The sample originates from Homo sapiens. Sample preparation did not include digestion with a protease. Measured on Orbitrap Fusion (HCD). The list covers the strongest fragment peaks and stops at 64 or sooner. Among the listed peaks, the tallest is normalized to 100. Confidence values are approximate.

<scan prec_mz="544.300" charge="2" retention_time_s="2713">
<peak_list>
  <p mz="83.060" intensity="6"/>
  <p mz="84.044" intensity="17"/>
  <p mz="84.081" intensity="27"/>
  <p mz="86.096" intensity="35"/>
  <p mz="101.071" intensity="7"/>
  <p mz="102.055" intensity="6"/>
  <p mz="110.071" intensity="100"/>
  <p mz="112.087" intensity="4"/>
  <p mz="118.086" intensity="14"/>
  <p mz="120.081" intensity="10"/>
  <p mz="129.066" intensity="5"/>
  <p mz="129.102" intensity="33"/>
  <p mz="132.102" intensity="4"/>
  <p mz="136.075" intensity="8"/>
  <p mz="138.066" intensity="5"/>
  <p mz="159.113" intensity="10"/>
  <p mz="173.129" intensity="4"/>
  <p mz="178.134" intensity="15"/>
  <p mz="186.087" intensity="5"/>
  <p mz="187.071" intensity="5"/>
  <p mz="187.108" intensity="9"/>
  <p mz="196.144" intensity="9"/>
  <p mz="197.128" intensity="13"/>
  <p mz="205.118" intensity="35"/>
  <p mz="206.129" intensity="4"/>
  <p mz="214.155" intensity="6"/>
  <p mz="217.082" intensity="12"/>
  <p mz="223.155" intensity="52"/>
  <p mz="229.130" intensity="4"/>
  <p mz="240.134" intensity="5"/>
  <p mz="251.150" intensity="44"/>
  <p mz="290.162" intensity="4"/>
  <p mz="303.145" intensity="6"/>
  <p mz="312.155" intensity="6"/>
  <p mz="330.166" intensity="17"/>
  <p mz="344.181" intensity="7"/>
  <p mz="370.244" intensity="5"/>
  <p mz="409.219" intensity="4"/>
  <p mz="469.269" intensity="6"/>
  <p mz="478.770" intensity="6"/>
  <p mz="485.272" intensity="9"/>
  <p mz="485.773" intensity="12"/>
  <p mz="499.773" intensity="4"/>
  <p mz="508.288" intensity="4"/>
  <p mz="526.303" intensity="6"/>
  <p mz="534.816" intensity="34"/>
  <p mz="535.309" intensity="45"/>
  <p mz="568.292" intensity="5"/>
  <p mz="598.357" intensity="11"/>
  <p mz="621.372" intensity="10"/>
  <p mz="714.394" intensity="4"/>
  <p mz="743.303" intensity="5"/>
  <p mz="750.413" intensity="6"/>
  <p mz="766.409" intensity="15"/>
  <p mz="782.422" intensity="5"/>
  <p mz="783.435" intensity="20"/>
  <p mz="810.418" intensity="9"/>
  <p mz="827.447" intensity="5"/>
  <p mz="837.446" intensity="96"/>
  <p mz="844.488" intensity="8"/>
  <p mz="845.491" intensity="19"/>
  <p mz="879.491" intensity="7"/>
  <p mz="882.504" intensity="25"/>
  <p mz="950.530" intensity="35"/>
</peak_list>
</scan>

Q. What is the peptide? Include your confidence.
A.
1) HLSELVYRA, firm, 99%

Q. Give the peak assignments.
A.
mz,ion
84.044,imm. E-H2O
86.096,imm. L/I
102.055,imm. E
110.071,imm. H
112.087,imm. R-NH3
136.075,imm. Y
217.082,internal-SE
223.155,a(2)
229.130,y(2)-NH3
251.150,b(2)
312.155,internal-LSE-H2O
330.166,internal-LSE
409.219,y(3)
499.773,b(8)++
508.288,y(4)
621.372,y(5)
750.413,y(6)
837.446,y(7)
950.530,y(8)
Looks chimeric with: KLQEVGQVSV/2 at m/z 543.81, with y(1) 118.086, y(2) 205.118, b(3) 370.244, b(5) 598.357, b(7) 783.435, b(8) 882.504